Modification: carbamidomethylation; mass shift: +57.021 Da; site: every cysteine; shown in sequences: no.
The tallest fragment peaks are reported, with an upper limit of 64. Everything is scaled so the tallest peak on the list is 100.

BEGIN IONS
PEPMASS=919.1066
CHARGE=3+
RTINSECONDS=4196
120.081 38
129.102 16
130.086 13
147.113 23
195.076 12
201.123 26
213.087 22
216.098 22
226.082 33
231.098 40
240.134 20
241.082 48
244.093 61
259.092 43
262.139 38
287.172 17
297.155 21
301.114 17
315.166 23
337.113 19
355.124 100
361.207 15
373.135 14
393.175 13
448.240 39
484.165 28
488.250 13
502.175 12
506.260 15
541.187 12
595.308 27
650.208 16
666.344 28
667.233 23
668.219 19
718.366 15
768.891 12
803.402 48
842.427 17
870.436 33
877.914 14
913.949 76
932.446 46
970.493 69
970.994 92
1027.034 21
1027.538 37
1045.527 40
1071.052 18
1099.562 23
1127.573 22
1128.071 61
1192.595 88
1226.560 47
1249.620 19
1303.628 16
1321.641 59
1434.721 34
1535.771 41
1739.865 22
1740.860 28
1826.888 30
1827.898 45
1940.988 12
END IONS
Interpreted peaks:
b3-H2O	355.124
y17++ isotope	970.994
y10	1192.595
y16++	913.949
y17++	970.493
internal-EN	244.093
y11	1321.641
b2-H2O	241.082
y7	803.402
y8	932.446
y16 isotope	1827.898
b2	259.092
y13	1535.771
y9	1045.527
a2	231.098
y4	448.240
y2	262.139
imm. F	120.081
y18++ isotope	1027.538
y12	1434.721
internal-EN-H2O	226.082
y15++	870.436
y16	1826.888
y15 isotope	1740.860
b4-H2O	484.165
y6	666.344
y5	595.308
internal-SI	201.123
internal-GGSI	315.166
y1	147.113
internal-EN-CO	216.098
y21++	1127.573
y15	1739.865
y18++	1027.034
internal-NEG	301.114
y11-H2O	1303.628
y1-H2O	129.102
y3	361.207
b3	373.135
internal-SGFT	393.175
y1-NH3	130.086
b4	502.175
b5-H2O	541.187
Suggested sequence: EENEGGSILSGFTLEFLEHAFSVDK [99%]
Mods: none; Calculated mass: 2754.3025 Da; Error: -1.6 ppm; Explained intensity: 78%; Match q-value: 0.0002; Protein match: Glycinin G1 (GY1, P04776); Residues: 213-237; Protein's organism: Glycine max; Neutral mass: 2754.298 Da; Cleavage: one end was not made by the enzyme; Residues whose order the peaks leave open: G5-S7, G11-F12

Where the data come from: Sample conditions: organism: Glycine max; material: soybean protein isolate; extract: alkaline extraction, acid precipitation, soluble at pH 7.2, ultrafiltration 3 kDa. Digest: trypsin. Fragmentation by HCD; spectra measured on Orbitrap Exploris 480.